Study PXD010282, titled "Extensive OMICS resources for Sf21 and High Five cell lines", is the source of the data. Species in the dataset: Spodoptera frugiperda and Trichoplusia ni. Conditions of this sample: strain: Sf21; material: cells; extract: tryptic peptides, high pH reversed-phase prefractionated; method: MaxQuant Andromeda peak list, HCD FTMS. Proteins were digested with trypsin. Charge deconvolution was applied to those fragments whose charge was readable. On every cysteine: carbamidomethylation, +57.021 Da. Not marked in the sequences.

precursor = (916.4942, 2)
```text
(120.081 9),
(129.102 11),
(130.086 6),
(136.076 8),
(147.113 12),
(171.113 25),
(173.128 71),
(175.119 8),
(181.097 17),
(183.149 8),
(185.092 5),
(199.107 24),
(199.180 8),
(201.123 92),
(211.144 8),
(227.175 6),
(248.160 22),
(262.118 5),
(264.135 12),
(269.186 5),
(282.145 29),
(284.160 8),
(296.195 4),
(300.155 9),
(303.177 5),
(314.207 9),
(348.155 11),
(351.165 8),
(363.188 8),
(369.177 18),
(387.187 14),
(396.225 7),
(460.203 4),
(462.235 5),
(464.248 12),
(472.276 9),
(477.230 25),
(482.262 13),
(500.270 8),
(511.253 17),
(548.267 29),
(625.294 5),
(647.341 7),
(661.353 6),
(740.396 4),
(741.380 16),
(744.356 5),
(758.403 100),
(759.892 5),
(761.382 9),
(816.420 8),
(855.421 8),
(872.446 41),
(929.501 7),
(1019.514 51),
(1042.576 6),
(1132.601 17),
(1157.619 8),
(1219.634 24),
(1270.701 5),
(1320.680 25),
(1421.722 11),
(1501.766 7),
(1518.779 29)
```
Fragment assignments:
147.11	y1 +K
248.16	y2 +T
363.19	y3 +D
477.23	y4 +N
548.27	y5 +A
661.35	y6 +L
758.40	y7 +P
872.45	y8 +N
1019.51	y9 +F
1132.60	y10 +L
1219.63	y11 +S
1320.68	y12 +T
1421.72	y13 +T
1518.78	y14 +P
759.89	y14++
201.12	b2 +SL
314.21	b3 +L
129.10	y1-H2O
130.09	y1-NH3
460.20	y4-NH3
740.40	y7-H2O
741.38	y7-NH3
855.42	y8-NH3
1501.77	y14-NH3
296.20	b3-H2O
173.13	a2
171.11	int PT-CO
181.10	int PT-H2O
183.15	int LP-CO
199.11	int PT
199.18	int LL-CO
211.14	int LP
227.18	int LL
262.12	int FN
282.15	int PTT-H2O
300.16	int PTT
387.19	int PTTS
396.23	int NPLA
462.24	int SLFN
500.27	int PTTSL
511.25	int PLAND
647.34	int PTTSLF
120.08	immonium F
Top hit: SLLPTTSLFNPLANDTK [0.99]
Modifications: none
Calculated mass: 1830.9727 Da
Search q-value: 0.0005
Order taken from the database: S1-L2